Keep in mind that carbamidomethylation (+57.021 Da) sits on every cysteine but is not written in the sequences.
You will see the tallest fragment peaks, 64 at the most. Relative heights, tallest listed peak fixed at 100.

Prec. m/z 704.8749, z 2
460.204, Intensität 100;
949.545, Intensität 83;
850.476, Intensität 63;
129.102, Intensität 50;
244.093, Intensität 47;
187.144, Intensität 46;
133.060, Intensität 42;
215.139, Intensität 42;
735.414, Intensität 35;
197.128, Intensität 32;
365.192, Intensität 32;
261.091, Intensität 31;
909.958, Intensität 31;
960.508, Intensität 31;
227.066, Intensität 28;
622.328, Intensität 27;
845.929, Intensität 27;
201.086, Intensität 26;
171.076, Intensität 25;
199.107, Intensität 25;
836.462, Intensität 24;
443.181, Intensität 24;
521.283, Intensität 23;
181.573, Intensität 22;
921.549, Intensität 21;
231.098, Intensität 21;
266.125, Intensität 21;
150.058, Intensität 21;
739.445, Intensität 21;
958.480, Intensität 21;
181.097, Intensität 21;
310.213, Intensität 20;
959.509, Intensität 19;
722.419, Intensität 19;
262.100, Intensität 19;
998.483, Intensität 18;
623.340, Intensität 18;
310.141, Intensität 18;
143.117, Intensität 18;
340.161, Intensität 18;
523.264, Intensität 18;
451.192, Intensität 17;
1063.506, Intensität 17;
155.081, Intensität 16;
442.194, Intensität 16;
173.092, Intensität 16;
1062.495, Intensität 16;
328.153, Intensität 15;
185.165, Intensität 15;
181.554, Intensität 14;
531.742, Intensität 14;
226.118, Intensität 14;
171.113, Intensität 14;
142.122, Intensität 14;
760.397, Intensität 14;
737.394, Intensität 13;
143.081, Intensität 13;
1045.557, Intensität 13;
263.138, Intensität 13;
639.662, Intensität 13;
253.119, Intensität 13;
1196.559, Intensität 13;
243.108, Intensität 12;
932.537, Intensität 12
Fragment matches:
| m/z | ion |
|---|---|
| 133.060 | y1 |
| 187.144 | a2 |
| 197.128 | b2-H2O |
| 215.139 | b2 |
| 244.093 | y2-H2O |
| 262.100 | y2 |
| 310.213 | b3-H2O |
| 365.192 | internal-VHQ |
| 442.194 | y4-H2O |
| 443.181 | y4-NH3 |
| 460.204 | y4 |
| 722.419 | b7 |
| 850.476 | b8 |
| 921.549 | a9 |
| 949.545 | b9 |
| 1063.506 | y10-H2O |
Likeliest peptide: ITLTGVHQVPTEN
Conf.: confident, 98%
Formula: C61H101N17O21 | Precursor error: -0.4 ppm | Matched intensity: 39% | Cleavages seen: 6 of 12 | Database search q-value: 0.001 | Protein: Calcyclin-binding protein (CACYBP, Q9HB71) | Species: Homo sapiens | Peptide ends: one end was not made by the enzyme | Order taken from the database: I1-T2, L3-H7, P10-T11

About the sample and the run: In terms of species, the sample is from Homo sapiens. Digestion enzyme: chymotrypsin. Run on Orbitrap Eclipse, fragmented with HCD.